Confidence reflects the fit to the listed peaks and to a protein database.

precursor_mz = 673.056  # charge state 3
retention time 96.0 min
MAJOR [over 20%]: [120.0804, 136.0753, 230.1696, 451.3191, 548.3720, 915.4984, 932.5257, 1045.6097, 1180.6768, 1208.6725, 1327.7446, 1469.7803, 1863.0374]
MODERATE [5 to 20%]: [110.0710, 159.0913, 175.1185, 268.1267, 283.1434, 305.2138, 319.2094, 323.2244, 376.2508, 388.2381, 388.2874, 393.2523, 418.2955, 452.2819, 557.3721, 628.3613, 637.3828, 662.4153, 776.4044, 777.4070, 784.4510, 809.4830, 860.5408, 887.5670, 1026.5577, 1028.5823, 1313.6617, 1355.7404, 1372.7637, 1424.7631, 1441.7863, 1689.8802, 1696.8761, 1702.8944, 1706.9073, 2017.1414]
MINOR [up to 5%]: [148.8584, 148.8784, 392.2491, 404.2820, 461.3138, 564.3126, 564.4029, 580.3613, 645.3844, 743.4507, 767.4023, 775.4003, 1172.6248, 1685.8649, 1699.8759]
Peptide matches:
1. (tmtpro)-RLWGDIYFNPK(tmtpro): very high, 99%
Monoisotopic mass: 2016.1442 Da
Share of listed intensity explained: 63%
Backbone bonds with an ion: 7 of 10
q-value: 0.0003
Source protein: 116 kDa U5 small nuclear ribonucleoprotein component (Eftud2, O08810)
Species: Mus musculus
Order not fixed by the main ion series: L2-D5
What each peak is:
- 451.32: y1
- 548.37: y2
- 662.42: y3
- 809.48: y4
- 461.31: b1
- 932.53: b5
- 1045.61: b6
- 1208.67: b7
- 1355.74: b8
- 1469.78: b9
- 645.38: y3-NH3
- 557.37: b2-NH3
- 743.45: b3-NH3
- 915.50: b5-NH3
- 1028.58: b6-NH3
- 1180.68: a7
- 1327.74: a8
- 1441.79: a9
- 2017.14: parent
- 120.08: immonium F
- 136.08: immonium Y
- 159.09: immonium W
- 305.21: tag ion

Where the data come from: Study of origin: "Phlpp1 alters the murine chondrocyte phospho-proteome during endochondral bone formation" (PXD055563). This sample is of Mus musculus origin. Conditions of this sample: material: chondrocytes; extract: total protein (unenriched); fraction: 10. Digest: trypsin. The measurements were made on Orbitrap Fusion Lumos.